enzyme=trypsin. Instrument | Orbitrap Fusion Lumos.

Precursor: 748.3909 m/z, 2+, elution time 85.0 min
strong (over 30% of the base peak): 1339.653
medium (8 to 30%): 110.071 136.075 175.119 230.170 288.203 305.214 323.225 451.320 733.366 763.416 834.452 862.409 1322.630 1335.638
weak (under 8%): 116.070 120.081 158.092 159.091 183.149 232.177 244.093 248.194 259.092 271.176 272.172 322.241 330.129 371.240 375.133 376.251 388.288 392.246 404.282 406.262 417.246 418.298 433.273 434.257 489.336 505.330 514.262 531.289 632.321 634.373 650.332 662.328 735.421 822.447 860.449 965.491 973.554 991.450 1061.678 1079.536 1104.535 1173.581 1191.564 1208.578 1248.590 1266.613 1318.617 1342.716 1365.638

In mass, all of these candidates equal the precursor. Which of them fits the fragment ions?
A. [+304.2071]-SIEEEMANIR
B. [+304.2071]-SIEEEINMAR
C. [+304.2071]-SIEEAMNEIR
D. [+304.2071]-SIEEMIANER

Option C: [+304.2071]-SIEEAMNEIR. Compare the matched b and y ions: 11 for A, 9 for B, 17 for C and 9 for D.

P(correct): 0.99
Fragment annotation: y1-17 = 158.092, y1 = 175.119, y2-17 = 271.176, y2 = 288.203, tag ion = 305.214, int(EEA) = 330.129, int(MNE) = 375.133, b1 = 392.246, y3 = 417.246, b2 = 505.330, y4-17 = 514.262, y4 = 531.289, b3 = 634.373, y5 = 662.328, y6 = 733.366, a4 = 735.421, b4 = 763.416, b5 = 834.452, y7 = 862.409, b6 = 965.491, y8 = 991.450, b7 = 1079.536, y9 = 1104.535, b8 = 1208.578